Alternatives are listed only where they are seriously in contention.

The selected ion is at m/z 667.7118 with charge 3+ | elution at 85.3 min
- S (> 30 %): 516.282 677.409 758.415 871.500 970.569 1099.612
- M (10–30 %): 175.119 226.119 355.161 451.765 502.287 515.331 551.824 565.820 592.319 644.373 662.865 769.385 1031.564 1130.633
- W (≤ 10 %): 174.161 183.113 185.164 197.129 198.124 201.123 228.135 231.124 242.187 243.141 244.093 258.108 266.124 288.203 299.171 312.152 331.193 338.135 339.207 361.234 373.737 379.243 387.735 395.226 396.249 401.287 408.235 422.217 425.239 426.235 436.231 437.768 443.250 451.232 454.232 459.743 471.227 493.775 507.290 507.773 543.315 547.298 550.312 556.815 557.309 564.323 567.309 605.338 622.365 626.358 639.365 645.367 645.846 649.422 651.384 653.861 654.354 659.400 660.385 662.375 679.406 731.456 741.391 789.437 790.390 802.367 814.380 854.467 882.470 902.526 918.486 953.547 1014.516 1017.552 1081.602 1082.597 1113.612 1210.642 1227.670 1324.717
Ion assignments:
| m/z | ion |
|---|---|
| 175.119 | y1 +R |
| 288.203 | y2 +L |
| 401.287 | y3 +L |
| 515.331 | y4 +N |
| 644.373 | y5 +E |
| 758.415 | y6 +N |
| 871.500 | y7 +L |
| 970.569 | y8 +V |
| 1099.612 | y9 +E |
| 550.312 | y9++ |
| 1227.670 | y10 +Q |
| 1324.717 | y11 +P |
| 662.865 | y11++ |
| 242.187 | b2 +IK |
| 379.243 | b3 +H |
| 564.323 | b5 +QG |
| 677.409 | b6 +L |
| 339.207 | b6++ |
| 387.735 | b7++ +P |
| 902.526 | b8 +Q |
| 451.765 | b8++ |
| 1031.564 | b9 +E |
| 516.282 | b9++ |
| 1130.633 | b10 +V |
| 565.820 | b10++ |
| 622.365 | b11++ +L |
| 626.358 | y5-H2O |
| 741.391 | y6-NH3 |
| 854.467 | y7-NH3 |
| 953.547 | y8-NH3 |
| 1081.602 | y9-H2O |
| 1210.642 | y10-NH3 |
| 605.338 | y10-H2O++ |
| 653.861 | y11-H2O++ |
| 654.354 | y11-NH3++ |
| 361.234 | b3-H2O |
| 547.298 | b5-NH3 |
| 659.400 | b6-H2O |
| 660.385 | b6-NH3 |
| 443.250 | b8-NH3++ |
| 507.773 | b9-NH3++ |
| 1113.612 | b10-NH3 |
| 556.815 | b10-H2O++ |
| 557.309 | b10-NH3++ |
| 198.124 | internal-PQ-CO |
| 226.119 | internal-PQ |
| 228.135 | internal-LN |
| 244.093 | internal-NE |
| 258.108 | internal-QE |
| 266.124 | internal-HQ |
| 299.171 | internal-QGL |
| 355.161 | internal-PQE |
| 436.231 | internal-HQGL |
| 454.232 | internal-PQEV |
ID: IKHQGLPQEVLNENLLR - secure
Mods: none | Calculated mass: 2000.1167 Da | Explained intensity: 78% | Bond coverage: 14 of 16 | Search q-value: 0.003 | Protein match: Alpha-S1-casein (CSN1S1, P02662) | Position in protein: 21-37 | Precursor neutral mass: 2000.114 Da | Order not fixed by the main ion series: I1-K2, Q4-G5

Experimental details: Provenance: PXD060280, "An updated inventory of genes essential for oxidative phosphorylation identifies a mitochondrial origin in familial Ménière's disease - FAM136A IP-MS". Sample from Homo sapiens. Enzyme: trypsin. MS instrument: Orbitrap Exploris 480 | fragmentation: HCD.